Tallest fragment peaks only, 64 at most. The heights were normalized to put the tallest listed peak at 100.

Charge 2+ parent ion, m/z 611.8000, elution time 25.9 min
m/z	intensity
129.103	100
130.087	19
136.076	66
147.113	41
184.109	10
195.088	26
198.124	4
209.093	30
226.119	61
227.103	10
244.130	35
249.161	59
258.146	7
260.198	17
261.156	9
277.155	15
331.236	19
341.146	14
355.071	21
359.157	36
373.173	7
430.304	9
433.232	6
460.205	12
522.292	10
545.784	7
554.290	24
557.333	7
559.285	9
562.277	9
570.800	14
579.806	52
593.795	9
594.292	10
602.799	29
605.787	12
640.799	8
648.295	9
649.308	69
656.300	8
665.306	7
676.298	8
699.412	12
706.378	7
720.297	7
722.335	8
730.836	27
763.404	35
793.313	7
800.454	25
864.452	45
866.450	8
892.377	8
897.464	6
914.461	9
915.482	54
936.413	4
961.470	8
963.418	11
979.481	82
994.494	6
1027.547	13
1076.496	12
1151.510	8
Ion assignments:
| m/z | ion |
|---|---|
| 129.103 | y(1)-H2O |
| 130.087 | y(1)-NH3 |
| 147.113 | y(1) |
| 226.119 | b(2)-H2O |
| 227.103 | b(2)-NH3 |
| 244.130 | b(2) |
| 260.198 | y(2) |
| 331.236 | y(3) |
| 341.146 | b(3)-H2O |
| 359.157 | b(3) |
| 430.304 | y(4) |
| 460.205 | b(4) |
| 522.292 | y(10)-CH4SO++ |
| 554.290 | y(10)++ |
| 579.806 | parent-CH4SO++ |
| 602.799 | parent-H2O++ |
| 706.378 | y(6) |
| 763.404 | y(7) |
| 793.313 | b(7) |
| 800.454 | y(8)-CH4SO |
| 864.452 | y(8) |
| 892.377 | b(8) |
| 915.482 | y(9)-CH4SO |
| 961.470 | y(9)-H2O |
| 963.418 | b(9) |
| 979.481 | y(9) |
| 1076.496 | b(10) |
Interpretation: DKDTGEM[Oxidation]VALK
Conf.: 0.99
Alternatives: none in contention
Chemical formula: C50H87N13O20S; Calculated monoisotopic mass: 1221.5911 Da; Error: -4.6 ppm; Source protein: Cyclin-dependent kinase 13 (CDK13, Q14004); Residues: 724-734; Precursor neutral mass: 1221.585 Da; Residues the ladder does not order: E6-M7

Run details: Sample origin: Homo sapiens. Enzymatic digestion was performed using trypsin. MS/MS fragmentation: HCD.